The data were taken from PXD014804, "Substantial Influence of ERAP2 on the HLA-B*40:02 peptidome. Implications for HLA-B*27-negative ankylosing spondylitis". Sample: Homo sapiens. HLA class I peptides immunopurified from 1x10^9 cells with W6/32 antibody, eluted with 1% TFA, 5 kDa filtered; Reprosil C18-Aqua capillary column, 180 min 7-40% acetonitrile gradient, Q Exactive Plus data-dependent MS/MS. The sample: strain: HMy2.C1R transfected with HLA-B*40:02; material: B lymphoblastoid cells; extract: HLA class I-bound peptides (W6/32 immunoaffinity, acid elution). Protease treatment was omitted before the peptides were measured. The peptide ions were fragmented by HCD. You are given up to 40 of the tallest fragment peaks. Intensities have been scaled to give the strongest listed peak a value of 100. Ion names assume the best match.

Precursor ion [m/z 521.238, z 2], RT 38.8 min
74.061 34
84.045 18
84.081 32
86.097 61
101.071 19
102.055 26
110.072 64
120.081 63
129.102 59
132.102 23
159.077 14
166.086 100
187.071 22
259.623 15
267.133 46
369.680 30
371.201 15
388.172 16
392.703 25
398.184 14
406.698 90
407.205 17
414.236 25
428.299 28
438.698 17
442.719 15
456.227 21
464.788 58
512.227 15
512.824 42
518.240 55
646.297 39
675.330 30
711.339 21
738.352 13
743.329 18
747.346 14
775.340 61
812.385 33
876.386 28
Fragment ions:
mz,ion
166.09,y1 +F
267.13,y2 +T
371.20,b3 +RDV
518.24,b4 +M[Oxidation]
259.62,b4++
646.30,b5 +Q
775.34,b6 +E
388.17,b6++
876.39,b7 +T
438.70,b7++
711.34,b6-CH4SO
812.39,b7-CH4SO
747.35,a6
512.23,prec-H2O++
74.06,imm T
84.05,imm E-H2O
101.07,imm Q
102.06,imm E
120.08,imm F
Candidates, best first:
1) RDVM[Oxidation]QETF (confidence 98%)
Formula: C43H68N12O16S | Calculated mass: 1040.4597 Da | Matched intensity: 48% | Cleavages seen: 5 of 7 | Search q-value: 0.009 | Stretches of unproven order: R1-V3